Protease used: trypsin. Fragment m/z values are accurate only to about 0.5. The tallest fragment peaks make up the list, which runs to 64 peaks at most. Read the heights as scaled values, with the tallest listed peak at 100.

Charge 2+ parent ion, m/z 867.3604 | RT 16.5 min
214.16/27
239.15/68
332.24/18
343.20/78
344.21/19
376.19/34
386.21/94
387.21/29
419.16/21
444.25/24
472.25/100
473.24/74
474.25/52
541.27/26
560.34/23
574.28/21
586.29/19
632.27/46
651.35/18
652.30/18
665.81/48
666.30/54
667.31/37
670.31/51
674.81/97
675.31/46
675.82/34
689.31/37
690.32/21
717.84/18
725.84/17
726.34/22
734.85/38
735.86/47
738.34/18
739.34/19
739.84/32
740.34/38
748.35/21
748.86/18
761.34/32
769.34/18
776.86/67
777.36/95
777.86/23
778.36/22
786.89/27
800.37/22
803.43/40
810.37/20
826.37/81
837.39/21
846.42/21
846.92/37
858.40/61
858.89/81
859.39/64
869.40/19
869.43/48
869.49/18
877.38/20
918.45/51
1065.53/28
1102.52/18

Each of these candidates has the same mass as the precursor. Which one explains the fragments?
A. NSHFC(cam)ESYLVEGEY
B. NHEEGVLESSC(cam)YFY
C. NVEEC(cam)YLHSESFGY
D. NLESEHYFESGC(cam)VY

C: NVEEC(cam)YLHSESFGY. Tally of matched b and y ions: 2 for A, 7 for B, 14 for C and 4 for D.

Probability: 0.99
Annotation: 239.15 y2, 386.21 y3, 473.24 y4, 689.31 y6, 826.37 y7, 1102.52 y9, 810.37 y13^2, 214.16 b2, 343.20 b3, 472.25 b4, 632.27 b5, 674.81 b11^2, 748.35 b12^2, 776.86 b13^2, 777.36 b6-H2O, 444.25 a4, 858.40 prec-H2O^2, 387.21 y3 13C, 690.32 y6 13C